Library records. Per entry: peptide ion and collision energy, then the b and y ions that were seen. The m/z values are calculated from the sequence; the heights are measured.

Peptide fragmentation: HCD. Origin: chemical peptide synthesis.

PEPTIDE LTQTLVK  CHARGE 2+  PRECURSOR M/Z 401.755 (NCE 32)
147.113	330	y1
215.139	410	b2
246.181	360	y2
343.198	170	b3
359.265	210	y3
444.245	180	b4
460.313	390	y4
588.372	420	y5
656.398	30	b6
689.419	999	y6

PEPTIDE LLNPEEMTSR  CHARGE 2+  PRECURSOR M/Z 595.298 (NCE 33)
175.119	60	y1
227.175	480	b2
262.151	40	y2
341.218	130	b3
363.199	80	y3
425.192	390	y7++
482.214	120	y8++
494.239	100	y4
567.314	10	b5
623.282	180	y5
752.324	100	y6
849.377	999	y7
963.420	450	y8
1076.504	40	y9

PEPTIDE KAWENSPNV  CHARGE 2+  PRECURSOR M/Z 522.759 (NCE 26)
118.086	290	y1
200.139	110	b2
232.129	140	y2
315.156	10	b5++
329.182	639	y3
358.672	50	b6++
386.219	200	b3
407.198	40	b7++
416.214	180	y4
464.220	100	b8++
515.261	190	b4
530.257	50	y5
629.304	140	b5
659.299	30	y6
716.336	999	b6
813.389	80	b7
845.379	40	y7
927.432	839	b8

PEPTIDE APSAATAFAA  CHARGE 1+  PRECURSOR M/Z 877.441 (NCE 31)
169.097	518	b2
256.129	518	b3
308.160	178	y3
327.166	999	b4
398.203	803	b5
499.251	803	b6
570.288	714	b7
717.357	624	b8

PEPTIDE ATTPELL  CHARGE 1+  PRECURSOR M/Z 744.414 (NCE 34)
132.102	60	y1
173.092	20	b2
245.186	240	y2
274.140	20	b3
371.193	10	b4
374.229	60	y3
471.281	999	y4
500.235	80	b5
572.329	120	y5
613.319	40	b6

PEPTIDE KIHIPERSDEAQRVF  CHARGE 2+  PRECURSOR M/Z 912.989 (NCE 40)
166.086	80	y1
242.186	130	b2
265.155	60	y2
379.245	999	b3
421.256	140	y3
492.329	480	b4
549.314	110	y4
554.281	80	y9++
620.352	450	y5
638.836	40	b11++
667.328	340	y11++
723.870	130	y12++
749.394	889	y6
780.916	330	b13++
792.400	200	y13++
830.450	70	b14++
864.421	90	y7
951.453	210	y8
1076.585	410	b9
1107.554	50	y9
1205.627	130	b10
1333.650	130	y11
1404.723	40	b12

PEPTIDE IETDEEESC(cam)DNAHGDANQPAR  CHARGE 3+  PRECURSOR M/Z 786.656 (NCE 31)
175.119	140	y1
243.134	999	b2
246.156	30	y2
343.209	380	y3
344.182	60	b3
459.209	50	b4
471.267	100	y4
483.231	190	y9++
518.750	40	y10++
575.771	150	y11++
585.310	110	y5
588.251	20	b5
633.284	150	y12++
656.347	400	y6
713.300	260	y13++
756.816	849	y14++
771.374	130	y7
821.337	519	y15++
828.396	909	y8
885.858	519	y16++
933.368	60	b8
950.380	380	y17++
965.455	509	y9
1007.893	390	y18++
1008.380	340	b18++
1036.492	180	y10
1058.417	839	y19++
1122.938	170	y20++
1150.535	160	y11
1265.562	100	y12
1425.592	90	y13
1512.624	50	y14
1773.650	40	b16

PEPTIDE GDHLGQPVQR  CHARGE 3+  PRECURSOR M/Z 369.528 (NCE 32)
175.119	529	y1
250.153	240	y4++
303.178	959	y2
310.115	669	b3
402.246	709	y3
423.199	210	b4
480.220	270	b5
499.299	999	y4
608.279	190	b6

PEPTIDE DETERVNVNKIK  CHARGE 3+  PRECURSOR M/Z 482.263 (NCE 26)
147.113	30	y1
245.077	200	b2
260.197	20	y2
346.124	20	b3
485.811	30	y8++
502.335	40	y4
550.333	130	y9++
600.857	999	y10++
631.268	10	b5
649.839	20	b11++
665.378	30	y11++
715.446	20	y6
844.380	20	b7

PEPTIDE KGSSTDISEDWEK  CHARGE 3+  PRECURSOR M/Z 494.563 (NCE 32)
147.113	100	y1
273.156	20	b3
276.155	100	y2
360.188	30	b4
388.693	10	b8++
397.172	20	y6++
461.235	50	b5
462.235	170	y3
576.262	999	b6
577.262	490	y4
689.346	170	b7
706.304	230	y5
776.378	30	b8
793.336	639	y6
906.420	50	y7
1021.447	10	y8

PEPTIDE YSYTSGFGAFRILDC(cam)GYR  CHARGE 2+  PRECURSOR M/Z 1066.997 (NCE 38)
175.119	330	y1
251.103	250	b2
395.204	70	y3
515.214	30	b4
555.234	999	y4
670.261	70	y5
783.345	100	y6
809.893	30	y14++
860.417	30	y15++
896.429	130	y7
1052.531	40	y8
1237.564	30	b11
1578.759	250	b14